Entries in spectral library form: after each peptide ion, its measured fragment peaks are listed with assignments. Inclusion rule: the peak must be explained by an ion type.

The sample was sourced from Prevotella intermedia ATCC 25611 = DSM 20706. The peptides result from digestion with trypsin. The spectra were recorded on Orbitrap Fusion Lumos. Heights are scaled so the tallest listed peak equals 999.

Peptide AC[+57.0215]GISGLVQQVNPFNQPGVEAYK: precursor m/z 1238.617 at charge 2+
129.102 = 52 y1-H2O / 147.112 = 62 y1 / 228.134 = 47 int VQ / 232.074 = 86 b2 / 258.144 = 93 int GIS / 289.096 = 164 b3
310.175 = 71 y2 / 331.143 = 66 int C[+57.0215]GI / 356.193 = 60 int VQQ / 357.213 = 41 int SGLV / 359.171 = 54 int NPF / 374.185 = 95 a4
381.213 = 102 y3 / 383.192 = 115 int PGVE / 402.180 = 53 b4 / 454.229 = 97 int PGVEA / 487.229 = 97 int PFNQ / 489.212 = 37 b5
492.244 = 47 y4-H2O / 510.256 = 149 y4 / 518.237 = 40 a6 / 528.223 = 52 b6-H2O / 546.234 = 75 b6 / 617.294 = 69 int PGVEAY
631.322 = 142 a7 / 641.306 = 59 b7-H2O / 659.318 = 107 b7 / 666.345 = 58 y6 / 730.388 = 41 a8 / 740.373 = 76 b8-H2O
745.387 = 65 y7-H2O / 758.386 = 94 b8 / 763.398 = 999 y7 / 869.415 = 39 b9-NH3 / 873.446 = 58 y8-H2O / 874.432 = 159 y8-NH3
886.442 = 45 b9 / 891.455 = 60 y8 / 1005.499 = 95 y9 / 1014.502 = 46 b10 / 1113.572 = 45 b11 / 1152.568 = 43 y10
1232.596 = 72 y11-NH3 / 1249.620 = 416 y11 / 1346.641 = 47 y12-NH3 / 1363.662 = 201 y12 / 1462.731 = 81 y13 / 1573.763 = 51 y14-NH3
1590.783 = 38 y14 / 1701.822 = 78 y15-NH3
P(correct): 0.99

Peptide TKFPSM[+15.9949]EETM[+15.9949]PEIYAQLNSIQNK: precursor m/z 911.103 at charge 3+
120.080 = 86 immonium F / 129.102 = 802 y1-H2O / 136.075 = 394 immonium Y / 147.112 = 125 y1 / 199.107 = 364 int PE-CO / 200.103 = 144 int AQ
207.113 = 103 int YA-CO / 227.102 = 999 int PE / 230.150 = 527 b2 / 235.107 = 111 int YA / 242.150 = 103 int QL / 244.129 = 100 y2-NH3
245.095 = 88 int M[+15.9949]P / 261.155 = 421 y2 / 297.156 = 104 int LNS-H2O / 315.166 = 130 int LNS / 340.187 = 419 int PEI / 359.208 = 94 b3-H2O
363.166 = 169 int YAQ / 371.204 = 330 y3-H2O / 372.188 = 450 y3-NH3 / 377.218 = 290 b3 / 389.214 = 362 y3 / 461.170 = 145 int PSM[+15.9949]E
476.251 = 98 int IYAQ / 502.299 = 201 y4 / 589.331 = 355 y5 / 590.213 = 153 int PSM[+15.9949]EE / 607.758 = 101 b10++ / 686.348 = 118 y6-NH3
691.258 = 86 int PSM[+15.9949]EET / 703.373 = 642 y6 / 720.806 = 104 b12++ / 816.457 = 542 y7 / 927.490 = 291 y8-NH3 / 944.516 = 312 y8
966.424 = 89 b8 / 998.525 = 113 y9-NH3 / 1015.553 = 598 y9 / 1049.463 = 144 b9-H2O / 1067.468 = 204 b9 / 1150.508 = 336 b10-CH4SO
1161.587 = 132 y10-NH3 / 1178.616 = 657 y10 / 1196.499 = 107 b10-H2O / 1214.505 = 446 b10 / 1291.700 = 201 y11 / 1440.604 = 89 b12
1517.796 = 143 y13
P(correct): 0.99

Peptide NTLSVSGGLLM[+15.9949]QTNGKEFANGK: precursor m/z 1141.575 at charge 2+
129.102 = 105 y1-H2O / 188.103 = 317 a2 / 198.087 = 247 b2-H2O / 201.123 = 88 int LS / 204.134 = 242 y2 / 216.098 = 999 b2
301.151 = 176 y3-NH3 / 301.187 = 109 a3 / 311.171 = 359 b3-H2O / 315.166 = 145 int GKE / 318.177 = 442 y3 / 329.182 = 394 b3
389.214 = 352 y4 / 398.203 = 934 b4-H2O / 416.214 = 403 b4 / 497.272 = 272 b5-H2O / 536.282 = 384 y5 / 647.314 = 129 y6-H2O
665.324 = 268 y6 / 698.345 = 107 b8-H2O / 699.331 = 100 b8-NH3 / 793.418 = 181 y7 / 812.416 = 91 y15++ / 850.439 = 356 y8
884.436 = 99 y17++ / 947.458 = 128 b18++ / 964.481 = 363 y9 / 977.484 = 88 y19++ / 1048.501 = 133 y10-NH3 / 1065.528 = 405 y10
1109.572 = 123 parent-CH4SO++ / 1133.061 = 121 parent-NH3++ / 1176.561 = 267 y11-NH3 / 1193.584 = 245 y11 / 1276.621 = 395 y12-CH4SO / 1340.618 = 272 y12
1389.704 = 270 y13-CH4SO / 1453.700 = 206 y13 / 1559.807 = 113 y15-CH4SO / 1599.812 = 85 b16-H2O / 1616.827 = 220 y16-CH4SO / 1623.807 = 114 y15
1680.826 = 154 y16 / 1703.859 = 378 y17-CH4SO / 1750.834 = 90 y17-NH3 / 1767.857 = 251 y17 / 1889.962 = 107 y19-CH4SO
P(correct): 0.99